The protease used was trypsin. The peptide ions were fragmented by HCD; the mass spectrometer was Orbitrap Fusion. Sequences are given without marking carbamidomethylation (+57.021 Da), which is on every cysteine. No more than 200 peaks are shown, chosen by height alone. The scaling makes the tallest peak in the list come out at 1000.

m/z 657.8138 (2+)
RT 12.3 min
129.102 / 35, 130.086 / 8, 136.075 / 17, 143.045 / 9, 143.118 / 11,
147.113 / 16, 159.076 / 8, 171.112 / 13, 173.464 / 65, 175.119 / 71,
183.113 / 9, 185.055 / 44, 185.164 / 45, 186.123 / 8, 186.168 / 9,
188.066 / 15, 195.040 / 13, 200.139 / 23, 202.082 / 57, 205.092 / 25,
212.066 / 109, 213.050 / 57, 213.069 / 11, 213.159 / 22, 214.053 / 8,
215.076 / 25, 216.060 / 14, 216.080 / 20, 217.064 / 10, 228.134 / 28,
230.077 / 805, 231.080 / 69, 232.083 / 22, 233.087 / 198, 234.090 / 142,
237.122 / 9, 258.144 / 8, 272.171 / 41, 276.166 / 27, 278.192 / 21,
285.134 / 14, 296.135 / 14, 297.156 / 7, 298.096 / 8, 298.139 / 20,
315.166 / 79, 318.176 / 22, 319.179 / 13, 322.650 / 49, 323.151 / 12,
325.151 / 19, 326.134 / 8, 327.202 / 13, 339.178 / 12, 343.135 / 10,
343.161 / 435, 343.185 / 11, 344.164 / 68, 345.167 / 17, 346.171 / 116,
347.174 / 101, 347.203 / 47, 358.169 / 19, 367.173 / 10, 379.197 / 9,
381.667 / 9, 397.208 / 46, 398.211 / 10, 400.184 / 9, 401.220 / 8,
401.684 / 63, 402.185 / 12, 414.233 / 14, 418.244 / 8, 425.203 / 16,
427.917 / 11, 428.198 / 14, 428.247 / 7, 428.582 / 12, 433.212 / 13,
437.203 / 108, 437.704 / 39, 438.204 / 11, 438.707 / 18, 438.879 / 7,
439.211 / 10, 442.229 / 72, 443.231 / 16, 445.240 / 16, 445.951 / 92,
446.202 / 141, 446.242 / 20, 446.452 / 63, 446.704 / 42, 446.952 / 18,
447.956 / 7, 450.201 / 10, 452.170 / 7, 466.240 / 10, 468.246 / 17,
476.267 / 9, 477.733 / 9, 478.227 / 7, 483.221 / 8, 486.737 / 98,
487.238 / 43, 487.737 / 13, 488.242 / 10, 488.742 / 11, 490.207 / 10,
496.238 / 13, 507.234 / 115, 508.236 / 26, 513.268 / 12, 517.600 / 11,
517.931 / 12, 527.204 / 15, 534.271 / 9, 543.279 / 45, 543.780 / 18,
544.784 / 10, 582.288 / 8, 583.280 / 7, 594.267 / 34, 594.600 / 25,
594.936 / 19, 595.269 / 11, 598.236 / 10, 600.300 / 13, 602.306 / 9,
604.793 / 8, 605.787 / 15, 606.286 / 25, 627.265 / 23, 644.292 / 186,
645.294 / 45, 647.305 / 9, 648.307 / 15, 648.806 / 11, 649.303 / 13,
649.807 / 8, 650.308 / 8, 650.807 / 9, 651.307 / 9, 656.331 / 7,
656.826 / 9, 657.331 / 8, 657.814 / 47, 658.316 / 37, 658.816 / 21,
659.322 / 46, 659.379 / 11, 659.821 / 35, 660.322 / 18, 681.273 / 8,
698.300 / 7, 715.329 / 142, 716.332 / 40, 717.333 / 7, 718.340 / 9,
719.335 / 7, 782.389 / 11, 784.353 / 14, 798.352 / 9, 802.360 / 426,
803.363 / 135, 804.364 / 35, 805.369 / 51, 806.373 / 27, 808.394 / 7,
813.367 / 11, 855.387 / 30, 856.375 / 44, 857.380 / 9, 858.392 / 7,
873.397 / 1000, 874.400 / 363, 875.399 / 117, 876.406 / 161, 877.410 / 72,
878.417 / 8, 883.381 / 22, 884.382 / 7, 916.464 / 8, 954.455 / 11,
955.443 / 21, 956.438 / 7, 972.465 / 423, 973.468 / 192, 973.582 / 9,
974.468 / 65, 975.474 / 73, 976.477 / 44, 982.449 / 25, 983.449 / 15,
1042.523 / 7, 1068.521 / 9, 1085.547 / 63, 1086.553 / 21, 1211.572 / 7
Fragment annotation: no ion series assigned
Call: unidentified